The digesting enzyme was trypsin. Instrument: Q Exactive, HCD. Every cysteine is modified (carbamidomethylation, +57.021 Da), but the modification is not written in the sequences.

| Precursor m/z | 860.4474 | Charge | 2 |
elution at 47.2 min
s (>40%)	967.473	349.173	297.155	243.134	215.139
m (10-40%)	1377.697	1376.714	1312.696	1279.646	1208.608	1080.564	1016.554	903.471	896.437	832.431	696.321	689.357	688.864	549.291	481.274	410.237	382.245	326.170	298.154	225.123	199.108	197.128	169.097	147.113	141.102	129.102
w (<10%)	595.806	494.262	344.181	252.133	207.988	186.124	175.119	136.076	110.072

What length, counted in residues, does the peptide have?
16 residues.

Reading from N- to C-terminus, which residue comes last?
Lysine, i.e. K.

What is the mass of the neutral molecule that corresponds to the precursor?
Taking the proton mass 1.00728 off the m/z and then multiplying by 2 gives 1718.880 Da.

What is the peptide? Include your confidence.
ELTPAQIASLM[+15.9949]SISDK
Confidence: confident, 99%
Competing matches: none found

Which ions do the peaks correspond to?
internal PAQ at 297.155; y9 at 967.473; a2 at 215.139; b2 at 243.134; y3 at 349.173; y8 at 896.437; y10 at 1080.564; y9-CH4SO at 903.471; y13 at 1376.714; y5 at 549.291; b3-H2O at 326.170; internal PA at 169.097; y13++ at 688.864; y10-CH4SO at 1016.554; internal PA-CO at 141.102; internal PAQI at 410.237; b2-H2O at 225.123; y1 at 147.113; y1-H2O at 129.102; y11 at 1208.608; y12 at 1279.646; y6 at 696.321; internal PAQIA at 481.274; internal TP at 199.108; y11-H2O++ at 595.806; b5-H2O at 494.262; b3 at 344.181

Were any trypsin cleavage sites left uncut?
Missed sites: 0.

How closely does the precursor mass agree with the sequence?
The expected m/z is 860.4453, making the error +2.4 ppm.

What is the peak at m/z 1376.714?
m/z 1376.714 is assigned as y13, that is, the last 13 residues (PAQIASLMSISDK), charge 1+.

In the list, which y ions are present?
y1, y3, y5, y6, y8, y9, y10, y11, y12 and y13.